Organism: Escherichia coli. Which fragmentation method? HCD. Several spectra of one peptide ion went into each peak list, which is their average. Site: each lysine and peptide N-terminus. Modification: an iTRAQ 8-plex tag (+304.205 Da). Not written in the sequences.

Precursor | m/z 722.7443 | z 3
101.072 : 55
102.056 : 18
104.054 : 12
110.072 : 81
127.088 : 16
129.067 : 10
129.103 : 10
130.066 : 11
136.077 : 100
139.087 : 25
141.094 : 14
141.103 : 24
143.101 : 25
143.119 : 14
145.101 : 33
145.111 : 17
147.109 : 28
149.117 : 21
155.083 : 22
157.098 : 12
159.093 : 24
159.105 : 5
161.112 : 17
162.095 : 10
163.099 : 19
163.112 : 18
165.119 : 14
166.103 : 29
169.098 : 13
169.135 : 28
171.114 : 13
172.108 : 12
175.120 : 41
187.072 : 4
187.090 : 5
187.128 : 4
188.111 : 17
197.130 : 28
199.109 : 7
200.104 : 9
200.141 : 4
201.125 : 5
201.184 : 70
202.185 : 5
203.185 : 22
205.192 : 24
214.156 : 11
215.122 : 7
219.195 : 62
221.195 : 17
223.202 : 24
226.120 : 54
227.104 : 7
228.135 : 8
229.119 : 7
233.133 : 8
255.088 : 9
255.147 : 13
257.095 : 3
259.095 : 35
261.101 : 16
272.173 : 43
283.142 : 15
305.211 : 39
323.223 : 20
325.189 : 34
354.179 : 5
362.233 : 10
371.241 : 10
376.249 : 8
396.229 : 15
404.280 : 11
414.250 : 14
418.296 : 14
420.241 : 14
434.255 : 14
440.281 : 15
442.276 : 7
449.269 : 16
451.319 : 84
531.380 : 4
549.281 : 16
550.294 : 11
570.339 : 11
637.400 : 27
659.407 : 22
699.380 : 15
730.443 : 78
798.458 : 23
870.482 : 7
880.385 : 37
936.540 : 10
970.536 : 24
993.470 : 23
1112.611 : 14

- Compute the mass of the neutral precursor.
  By the relation M = (m/z − 1.00728) × 3, M is 2165.211 Da.

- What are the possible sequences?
  SGPLAPVQAATAVEQAVPR
Match probability: 99%

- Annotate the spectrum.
  101.072 -> Imm-Q | 102.056 -> Imm-E | 175.120 -> y1+ | 255.147 -> y2-NH3+ | 272.173 -> y2+ | 305.211 -> whole tag | 371.241 -> y3+ | 442.276 -> y4+ | 449.269 -> b2+ | 570.339 -> y5+ | 659.407 -> b4+ | 699.380 -> y6+ | 730.443 -> b5+ | 798.458 -> y7+ | 970.536 -> y9+ | 1112.611 -> y11+

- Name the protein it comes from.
  Multidrug resistance protein MdtA (mdtA, P76397), residues 56 to 74.